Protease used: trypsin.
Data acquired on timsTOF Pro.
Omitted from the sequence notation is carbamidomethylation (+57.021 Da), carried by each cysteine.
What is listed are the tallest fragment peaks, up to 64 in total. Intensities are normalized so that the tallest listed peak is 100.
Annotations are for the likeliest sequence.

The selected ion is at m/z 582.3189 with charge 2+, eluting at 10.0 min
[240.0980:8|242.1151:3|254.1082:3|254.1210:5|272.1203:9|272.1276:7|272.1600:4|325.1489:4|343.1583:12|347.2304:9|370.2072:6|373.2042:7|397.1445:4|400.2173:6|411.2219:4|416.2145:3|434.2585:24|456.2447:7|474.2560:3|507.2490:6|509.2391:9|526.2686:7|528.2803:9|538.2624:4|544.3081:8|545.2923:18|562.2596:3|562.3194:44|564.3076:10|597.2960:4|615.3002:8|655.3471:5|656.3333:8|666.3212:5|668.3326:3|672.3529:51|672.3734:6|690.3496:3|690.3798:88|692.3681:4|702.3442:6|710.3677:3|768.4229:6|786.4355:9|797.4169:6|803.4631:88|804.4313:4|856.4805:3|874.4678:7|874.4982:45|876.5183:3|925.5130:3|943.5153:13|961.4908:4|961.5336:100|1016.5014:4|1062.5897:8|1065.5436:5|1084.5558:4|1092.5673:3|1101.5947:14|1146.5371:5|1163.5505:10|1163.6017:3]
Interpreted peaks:
* 272.1276 = b3-H2O
* 272.1600 = int. SAL
* 343.1583 = b4-H2O
* 347.2304 = y3
* 370.2072 = int. LQQ
* 400.2173 = int. SALQ
* 416.2145 = int. QSSL
* 434.2585 = y4
* 456.2447 = b5-H2O
* 474.2560 = b5
* 544.3081 = y5-H2O
* 545.2923 = y5-NH3
* 562.3194 = y5
* 672.3734 = y6-H2O
* 690.3798 = y6
* 786.4355 = y7-NH3
* 803.4631 = y7
* 874.4982 = y8
* 943.5153 = y9-H2O
* 961.5336 = y9
* 1062.5897 = y10
Putative peptide: TTSALQQSSLK
Probability: 99%
Competing matches: none
Elemental formula: C48H86N14O19
Error: +3.3 ppm
Backbone bonds with an ion: 8 of 10
Precursor neutral mass: 1162.623 Da
Order not fixed by the main ion series: S9-K11